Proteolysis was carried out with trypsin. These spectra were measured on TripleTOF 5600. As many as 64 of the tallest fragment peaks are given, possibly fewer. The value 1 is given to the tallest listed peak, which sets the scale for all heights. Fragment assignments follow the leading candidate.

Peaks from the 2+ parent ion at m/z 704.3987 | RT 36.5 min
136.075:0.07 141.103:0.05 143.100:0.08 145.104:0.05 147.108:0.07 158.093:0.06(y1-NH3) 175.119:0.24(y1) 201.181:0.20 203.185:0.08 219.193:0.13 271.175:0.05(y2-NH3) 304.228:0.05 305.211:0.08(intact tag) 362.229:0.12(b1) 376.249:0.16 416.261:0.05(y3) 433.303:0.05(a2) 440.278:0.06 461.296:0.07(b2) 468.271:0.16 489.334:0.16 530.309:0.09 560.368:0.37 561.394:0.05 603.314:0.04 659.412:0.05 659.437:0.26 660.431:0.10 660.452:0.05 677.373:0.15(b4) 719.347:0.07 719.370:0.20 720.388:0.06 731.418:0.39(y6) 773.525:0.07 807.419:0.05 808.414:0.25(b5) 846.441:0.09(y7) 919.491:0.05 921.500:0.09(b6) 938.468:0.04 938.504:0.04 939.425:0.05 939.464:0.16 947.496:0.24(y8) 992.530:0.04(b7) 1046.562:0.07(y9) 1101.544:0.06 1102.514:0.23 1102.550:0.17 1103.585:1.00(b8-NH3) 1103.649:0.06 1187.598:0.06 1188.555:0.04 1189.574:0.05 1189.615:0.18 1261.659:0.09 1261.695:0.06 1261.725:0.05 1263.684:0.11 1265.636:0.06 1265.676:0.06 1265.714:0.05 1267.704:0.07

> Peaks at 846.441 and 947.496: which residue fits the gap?
The gap is 101.055, which matches threonine (T), residue mass 101.048.

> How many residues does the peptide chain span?
Residues: 10.

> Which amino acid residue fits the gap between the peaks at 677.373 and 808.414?
The residue matching the gap of 131.041 is methionine (M), residue mass 131.040.

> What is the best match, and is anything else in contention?
(+304.21)-GVTDMLAQIR (confidence 99%)